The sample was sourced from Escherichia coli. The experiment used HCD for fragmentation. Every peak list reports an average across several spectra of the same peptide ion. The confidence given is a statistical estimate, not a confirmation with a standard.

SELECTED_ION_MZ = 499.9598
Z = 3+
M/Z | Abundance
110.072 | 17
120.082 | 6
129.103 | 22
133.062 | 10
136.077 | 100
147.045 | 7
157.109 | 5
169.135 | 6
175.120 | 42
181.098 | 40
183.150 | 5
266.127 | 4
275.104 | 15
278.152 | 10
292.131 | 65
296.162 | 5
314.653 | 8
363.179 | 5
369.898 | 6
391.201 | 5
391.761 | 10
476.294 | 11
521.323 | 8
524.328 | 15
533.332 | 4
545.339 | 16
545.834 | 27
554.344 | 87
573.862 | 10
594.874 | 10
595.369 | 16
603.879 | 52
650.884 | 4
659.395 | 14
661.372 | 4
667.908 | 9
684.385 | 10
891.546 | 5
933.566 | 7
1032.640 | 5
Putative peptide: YQVPVEVRPVRR (highly likely, 90%)
Mods: none; Elemental formula: C67H112N22O17; Cleavages seen: 5 of 11
Explained peaks: y1 at 175.120, y6(2+) at 391.761, y9(2+) at 554.344, y9(3+) at 369.898, y10(2+) at 603.879, y11(2+) at 667.908, b2 at 292.131, b3 at 391.201, y1-H2O at 157.109, y9-H2O(2+) at 545.339, y9-NH3(2+) at 545.834, y10-H2O(2+) at 594.874, y10-NH3(2+) at 595.369, y11-NH3(2+) at 659.395, b2-NH3 at 275.104, imm(Y) at 136.077